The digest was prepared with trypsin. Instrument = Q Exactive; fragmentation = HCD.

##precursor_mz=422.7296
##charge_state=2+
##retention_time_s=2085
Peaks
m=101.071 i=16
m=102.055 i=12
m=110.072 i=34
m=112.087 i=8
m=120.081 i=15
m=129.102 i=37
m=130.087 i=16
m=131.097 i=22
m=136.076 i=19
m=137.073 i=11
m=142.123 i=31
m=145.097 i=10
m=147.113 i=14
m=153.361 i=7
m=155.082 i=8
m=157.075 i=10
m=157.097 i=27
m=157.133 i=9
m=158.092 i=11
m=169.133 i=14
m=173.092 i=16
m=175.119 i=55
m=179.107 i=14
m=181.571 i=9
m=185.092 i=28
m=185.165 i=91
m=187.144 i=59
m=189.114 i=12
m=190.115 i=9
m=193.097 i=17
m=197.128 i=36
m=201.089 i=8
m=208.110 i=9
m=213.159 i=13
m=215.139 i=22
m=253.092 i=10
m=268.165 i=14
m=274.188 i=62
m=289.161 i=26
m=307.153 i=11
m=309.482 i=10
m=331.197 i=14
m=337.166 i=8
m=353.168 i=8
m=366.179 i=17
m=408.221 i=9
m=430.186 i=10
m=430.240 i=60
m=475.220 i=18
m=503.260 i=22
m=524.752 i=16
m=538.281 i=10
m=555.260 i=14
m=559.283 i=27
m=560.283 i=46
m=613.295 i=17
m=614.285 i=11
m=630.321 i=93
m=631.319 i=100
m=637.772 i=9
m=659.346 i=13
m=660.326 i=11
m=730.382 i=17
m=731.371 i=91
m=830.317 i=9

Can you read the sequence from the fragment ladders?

At charge 2+, a precursor m/z of 422.7296 gives a neutral mass of 843.445 Da.

y ladder as read from the C-terminus, with water plus a proton (19.018) as the base:
y1 175.119: +156.101 = R
y? 430.240: +255.121 = a stretch that the mass alone does not identify
y? 559.283: +129.043 = E
y? 630.321: +71.038 = A
y? 731.371: +101.050 = T
From the last y ion to the whole peptide (MH+): 113.08 = L/I

Sequence with mass gaps: LTAE[gap 255.121]R. L = Leu or Ile.

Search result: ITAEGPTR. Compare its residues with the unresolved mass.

255.121 = GPT (calculated 255.122)
The whole peptide comes to 843.445 Da, against 843.445 measured.

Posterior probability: 0.99
Peak identities: y6 630.321, y7 731.371, y4 430.240, a2 187.144, y1 175.119, b2-H2O 197.128, y5 559.283, b2 215.139, y6-NH3 613.295, b3-H2O 268.165, imm E 102.055, y6-NH3++ 307.153, y1-NH3 158.092, imm R-NH3 112.087